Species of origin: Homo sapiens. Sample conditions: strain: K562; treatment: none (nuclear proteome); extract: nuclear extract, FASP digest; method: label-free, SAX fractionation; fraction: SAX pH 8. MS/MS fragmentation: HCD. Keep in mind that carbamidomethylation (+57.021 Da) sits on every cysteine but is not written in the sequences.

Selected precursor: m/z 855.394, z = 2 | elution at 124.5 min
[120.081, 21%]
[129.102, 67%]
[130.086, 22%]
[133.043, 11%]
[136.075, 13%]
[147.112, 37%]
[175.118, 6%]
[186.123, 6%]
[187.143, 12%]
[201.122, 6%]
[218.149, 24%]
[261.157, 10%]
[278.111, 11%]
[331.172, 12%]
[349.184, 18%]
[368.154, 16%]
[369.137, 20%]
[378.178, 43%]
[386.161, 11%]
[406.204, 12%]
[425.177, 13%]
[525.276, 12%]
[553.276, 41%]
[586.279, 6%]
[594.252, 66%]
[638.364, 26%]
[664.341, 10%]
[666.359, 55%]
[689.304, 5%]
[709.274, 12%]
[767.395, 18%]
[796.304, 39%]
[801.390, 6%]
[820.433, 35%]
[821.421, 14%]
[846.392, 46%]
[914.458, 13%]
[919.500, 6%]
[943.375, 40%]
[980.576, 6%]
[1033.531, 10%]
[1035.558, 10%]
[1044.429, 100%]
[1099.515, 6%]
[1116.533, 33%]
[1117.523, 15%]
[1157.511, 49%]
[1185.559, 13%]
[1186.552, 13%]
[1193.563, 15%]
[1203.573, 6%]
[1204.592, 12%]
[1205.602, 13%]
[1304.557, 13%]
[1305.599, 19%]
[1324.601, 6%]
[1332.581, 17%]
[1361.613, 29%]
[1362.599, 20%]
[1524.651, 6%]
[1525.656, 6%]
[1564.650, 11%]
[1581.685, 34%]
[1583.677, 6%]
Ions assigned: 120.081 [F immonium]; 129.102 [y1-H2O]; 130.086 [y1-NH3]; 133.043 [C(cam) immonium]; 136.075 [Y immonium]; 147.112 [y1]; 186.123 [b2]; 201.122 [y2-NH3]; 218.149 [y2]; 261.157 [int. FI]; 278.111 [int. GYG]; 331.172 [b3-H2O]; 349.184 [b3]; 378.178 [y3]; 406.204 [b4]; 425.177 [int. GYGF]; 525.276 [a5]; 553.276 [b5]; 594.252 [y5]; 638.364 [a6]; 666.359 [b6]; 709.274 [y6]; 767.395 [b7]; 796.304 [y7]; 846.392 [prec-H2O++]; 914.458 [b8]; 943.375 [y8]; 1044.429 [y9]; 1099.515 [b10-NH3]; 1116.533 [b10]; 1157.511 [y10]; 1185.559 [b11-H2O]; 1186.552 [b11-NH3]; 1203.573 [b11]; 1304.557 [y11]; 1332.581 [b12]; 1361.613 [y12]; 1524.651 [y13]; 1525.656 [y13 isotope]; 1564.650 [y14-NH3]; 1581.685 [y14]
Possible peptides:
- KGYGFITFSDSECAK 99%
Modified residues: only the fixed ones
Molecular formula: C76H112N18O25S
Theoretical neutral mass: 1708.7767 Da
Share of listed intensity explained: 79%
Backbone bonds with an ion: 14 of 14
Source protein: RNA-binding protein 39 (RBM39, Q14498)
Order taken from the database: none